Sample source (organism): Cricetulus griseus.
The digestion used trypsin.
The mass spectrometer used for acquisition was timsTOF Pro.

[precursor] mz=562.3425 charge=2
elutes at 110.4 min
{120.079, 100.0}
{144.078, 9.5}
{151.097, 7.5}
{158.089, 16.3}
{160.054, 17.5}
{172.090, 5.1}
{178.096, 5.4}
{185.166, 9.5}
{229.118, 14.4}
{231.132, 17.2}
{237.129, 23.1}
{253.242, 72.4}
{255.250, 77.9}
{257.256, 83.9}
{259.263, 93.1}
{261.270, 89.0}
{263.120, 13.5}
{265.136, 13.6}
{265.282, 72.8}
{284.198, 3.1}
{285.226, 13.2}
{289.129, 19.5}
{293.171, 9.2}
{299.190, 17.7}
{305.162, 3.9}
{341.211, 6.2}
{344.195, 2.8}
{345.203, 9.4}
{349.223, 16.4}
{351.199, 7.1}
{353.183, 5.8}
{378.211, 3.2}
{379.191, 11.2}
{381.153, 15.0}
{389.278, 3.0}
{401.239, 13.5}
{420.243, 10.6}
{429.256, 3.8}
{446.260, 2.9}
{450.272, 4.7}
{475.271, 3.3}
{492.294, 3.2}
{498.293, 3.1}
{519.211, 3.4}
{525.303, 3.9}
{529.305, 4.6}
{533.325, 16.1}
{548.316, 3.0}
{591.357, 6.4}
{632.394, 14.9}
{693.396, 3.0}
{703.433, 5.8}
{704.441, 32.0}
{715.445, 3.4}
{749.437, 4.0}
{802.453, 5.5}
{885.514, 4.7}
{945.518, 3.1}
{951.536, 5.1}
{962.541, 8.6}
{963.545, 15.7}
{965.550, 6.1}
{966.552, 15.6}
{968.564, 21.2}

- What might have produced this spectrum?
  (+304.21)-DIVAVFR, 0.95

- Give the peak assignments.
    492.29 y4
  591.36 y5
  704.44 y6
  420.24 b1
  533.33 b2
  632.39 b3
  703.43 b4
  305.16 y2-NH3
  475.27 y4-NH3
  120.08 imm. F

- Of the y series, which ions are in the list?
  y4, y5 and y6.

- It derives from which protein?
  Large ribosomal subunit protein uL10m (H671_7g18574, A0A061HWA5), residues 346 to 352; the same sequence is also encoded elsewhere (other genes: 1).

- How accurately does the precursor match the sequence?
  Theory gives m/z 562.3434; the error is then -1.5 ppm.

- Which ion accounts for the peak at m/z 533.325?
  m/z 533.325 is b2: the first 2 residues (DI), charge 1+.